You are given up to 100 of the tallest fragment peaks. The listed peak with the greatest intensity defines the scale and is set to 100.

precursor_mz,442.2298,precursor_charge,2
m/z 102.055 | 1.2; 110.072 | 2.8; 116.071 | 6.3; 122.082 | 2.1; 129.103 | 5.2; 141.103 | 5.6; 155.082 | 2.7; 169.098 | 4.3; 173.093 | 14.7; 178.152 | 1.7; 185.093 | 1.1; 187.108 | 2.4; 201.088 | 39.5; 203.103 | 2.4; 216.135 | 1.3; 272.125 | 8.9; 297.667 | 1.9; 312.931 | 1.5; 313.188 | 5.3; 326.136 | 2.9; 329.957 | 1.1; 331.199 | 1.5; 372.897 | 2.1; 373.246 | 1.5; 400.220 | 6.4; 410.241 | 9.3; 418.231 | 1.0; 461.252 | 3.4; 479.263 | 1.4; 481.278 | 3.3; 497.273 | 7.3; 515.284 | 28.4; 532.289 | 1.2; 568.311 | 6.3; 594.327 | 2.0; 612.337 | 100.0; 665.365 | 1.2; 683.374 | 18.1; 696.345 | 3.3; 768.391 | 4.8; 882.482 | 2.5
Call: AEAPPSKSP
Est. probability: 99%
Molecular formula: C38H62N10O14
Precursor mass error: +0.4 ppm
Intensity explained: 85%
Bonds covered: 7 of 8
Protein: RalBP1-associated Eps domain-containing protein 1 (REPS1, Q96D71)
Protein positions: 394-402
Organism: Homo sapiens
Neutral mass: 882.445 Da
Order taken from the database: A1-E2
Ions assigned: [(116.071, "y1"), (203.103, "y2"), (331.199, "y3"), (418.231, "y4"), (515.284, "y5"), (612.337, "y6"), (683.374, "y7"), (201.088, "b2"), (272.125, "b3"), (768.391, "b8"), (185.093, "y2-H2O"), (313.188, "y3-H2O"), (400.220, "y4-H2O"), (497.273, "y5-H2O"), (594.327, "y6-H2O"), (297.667, "y6-H2O++"), (665.365, "y7-H2O"), (173.093, "a2"), (141.103, "AP-CO internal"), (169.098, "AP internal"), (216.135, "SK internal"), (410.241, "PPSK internal"), (102.055, "imm(E)")]

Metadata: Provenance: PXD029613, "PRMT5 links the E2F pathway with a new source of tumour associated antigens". Taxon: Homo sapiens. Conditions of this sample: strain: HCT116; material: colon cancer cells. The peptides were not produced by a protease digestion step. Data were collected on Orbitrap Fusion Lumos.